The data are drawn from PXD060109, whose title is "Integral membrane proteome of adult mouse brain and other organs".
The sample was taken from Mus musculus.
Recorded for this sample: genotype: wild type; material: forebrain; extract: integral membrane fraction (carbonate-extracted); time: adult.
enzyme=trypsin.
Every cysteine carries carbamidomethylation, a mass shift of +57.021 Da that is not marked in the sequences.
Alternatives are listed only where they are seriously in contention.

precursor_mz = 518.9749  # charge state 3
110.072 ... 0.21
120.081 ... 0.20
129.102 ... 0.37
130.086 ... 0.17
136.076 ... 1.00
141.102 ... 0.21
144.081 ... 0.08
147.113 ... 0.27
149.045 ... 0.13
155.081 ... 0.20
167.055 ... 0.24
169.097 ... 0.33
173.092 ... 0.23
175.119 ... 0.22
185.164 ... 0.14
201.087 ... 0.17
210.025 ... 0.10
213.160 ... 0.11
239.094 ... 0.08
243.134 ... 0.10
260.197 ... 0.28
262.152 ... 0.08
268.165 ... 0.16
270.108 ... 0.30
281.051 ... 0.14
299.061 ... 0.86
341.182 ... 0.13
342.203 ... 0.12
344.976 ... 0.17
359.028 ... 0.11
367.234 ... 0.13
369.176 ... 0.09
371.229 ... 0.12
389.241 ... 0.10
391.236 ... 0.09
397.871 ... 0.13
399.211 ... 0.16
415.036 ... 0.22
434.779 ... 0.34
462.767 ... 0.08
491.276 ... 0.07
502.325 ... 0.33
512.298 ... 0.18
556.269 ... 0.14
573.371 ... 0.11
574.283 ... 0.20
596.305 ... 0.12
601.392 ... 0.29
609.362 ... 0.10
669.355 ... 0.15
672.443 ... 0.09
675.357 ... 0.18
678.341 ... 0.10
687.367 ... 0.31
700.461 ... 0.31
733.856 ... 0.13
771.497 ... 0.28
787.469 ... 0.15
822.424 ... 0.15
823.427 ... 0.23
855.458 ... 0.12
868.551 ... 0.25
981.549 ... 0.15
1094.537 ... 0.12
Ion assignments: y1 +K = 147.11; y2 +I = 260.20; y3 +E = 389.24; y4 +I = 502.33; y5 +V = 601.39; y6 +V = 700.46; y7 +A = 771.50; y8 +P = 868.55; y8^2+ = 434.78; b6 = 574.28; b7 +L = 687.37; b9 +PA = 855.46; y1-H2O = 129.10; y1-NH3 = 130.09; y3-H2O = 371.23; b6-H2O = 556.27; b7-H2O = 669.36; internal PAV = 268.17; internal VIE = 342.20; internal PAVV = 367.23; internal PAVVIE = 609.36
Likeliest peptide: TKAEGSLPAVVIEIK, probability 99%
Modifications: none | Formula: C70H123N17O22 | Backbone bonds with an ion: 9 of 14 | Source protein: Proton-coupled zinc antiporter SLC30A1 (Slc30a1, Q60738) | Protein positions: 478-492 | Species: Mus musculus | Neutral mass: 1553.903 Da | Order taken from the database: T1-S6